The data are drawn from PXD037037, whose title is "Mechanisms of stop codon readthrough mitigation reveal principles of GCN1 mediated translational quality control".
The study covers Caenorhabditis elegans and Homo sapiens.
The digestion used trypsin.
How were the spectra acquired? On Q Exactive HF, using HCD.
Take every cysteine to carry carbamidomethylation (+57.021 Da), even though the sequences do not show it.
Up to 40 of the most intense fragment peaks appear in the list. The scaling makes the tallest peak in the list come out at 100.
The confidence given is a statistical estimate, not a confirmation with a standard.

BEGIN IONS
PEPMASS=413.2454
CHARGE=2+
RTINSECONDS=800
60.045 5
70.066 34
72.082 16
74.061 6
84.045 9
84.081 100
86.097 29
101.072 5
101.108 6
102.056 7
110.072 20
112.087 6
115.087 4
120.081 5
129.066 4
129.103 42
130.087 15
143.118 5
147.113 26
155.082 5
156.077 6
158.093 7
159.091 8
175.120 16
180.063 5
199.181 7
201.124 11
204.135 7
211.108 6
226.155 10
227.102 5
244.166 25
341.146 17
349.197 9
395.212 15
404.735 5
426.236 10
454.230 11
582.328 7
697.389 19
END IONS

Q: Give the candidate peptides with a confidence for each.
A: KPENLPK, firm, 99%

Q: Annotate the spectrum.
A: [(147.113, "y1"), (244.166, "y2"), (697.389, "y6"), (349.197, "y6^2"), (226.155, "b2"), (582.328, "b5"), (129.103, "y1-18"), (130.087, "y1-17"), (101.108, "a1"), (404.735, "precursor-17^2"), (341.146, "int PEN"), (454.230, "int PENL"), (70.066, "imm. P"), (84.045, "imm. E-18"), (84.081, "imm. K-17"), (86.097, "imm. L/I"), (102.056, "imm. E")]

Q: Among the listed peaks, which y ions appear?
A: y1, y2 and y6.

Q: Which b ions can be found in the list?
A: b2 and b5.